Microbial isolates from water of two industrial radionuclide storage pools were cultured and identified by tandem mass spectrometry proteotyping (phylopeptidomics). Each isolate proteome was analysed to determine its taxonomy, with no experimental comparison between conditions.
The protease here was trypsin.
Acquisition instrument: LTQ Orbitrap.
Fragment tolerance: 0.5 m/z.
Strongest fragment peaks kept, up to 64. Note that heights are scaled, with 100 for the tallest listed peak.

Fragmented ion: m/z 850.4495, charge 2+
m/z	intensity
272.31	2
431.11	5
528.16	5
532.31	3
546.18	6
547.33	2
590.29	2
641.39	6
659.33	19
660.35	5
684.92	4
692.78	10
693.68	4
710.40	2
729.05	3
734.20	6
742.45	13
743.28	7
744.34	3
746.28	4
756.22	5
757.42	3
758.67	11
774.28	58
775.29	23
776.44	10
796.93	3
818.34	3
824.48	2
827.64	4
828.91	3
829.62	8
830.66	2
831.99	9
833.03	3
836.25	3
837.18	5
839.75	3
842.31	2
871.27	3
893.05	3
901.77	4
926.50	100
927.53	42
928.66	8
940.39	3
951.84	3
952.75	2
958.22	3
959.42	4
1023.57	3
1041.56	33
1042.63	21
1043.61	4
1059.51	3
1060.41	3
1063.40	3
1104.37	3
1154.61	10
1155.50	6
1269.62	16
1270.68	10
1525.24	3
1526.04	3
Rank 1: ALFVDLDPSPIDELR (99%)
Molecular formula: C77H122N18O25 | Theoretical neutral mass: 1698.8829 Da | Matched intensity: 73% | Cleavages seen: 9 of 14 | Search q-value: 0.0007 | From protein: Tubulin alpha chain (LEL_04811, A0A162KPK0) | Location: 67-81 | Order not fixed by the main ion series: A1-L2, P10-I11, D12-R15
Fragment annotation:
926.50	y8
774.28	b7
927.53	y8 iso1
1041.56	y9
775.29	b7 iso1
1042.63	y9 iso1
659.33	b6
1269.62	y11
742.45	y6
758.67	y13++
1154.61	y10
1270.68	y11 iso1
829.62	y7
743.28	y6 iso1
641.39	b6-H2O
1155.50	y10 iso1
546.18	b5
660.35	b6 iso1
684.92	y12++
1023.57	y9-H2O
940.39	b9-H2O
532.31	y4
830.66	y7 iso1
547.33	b5 iso1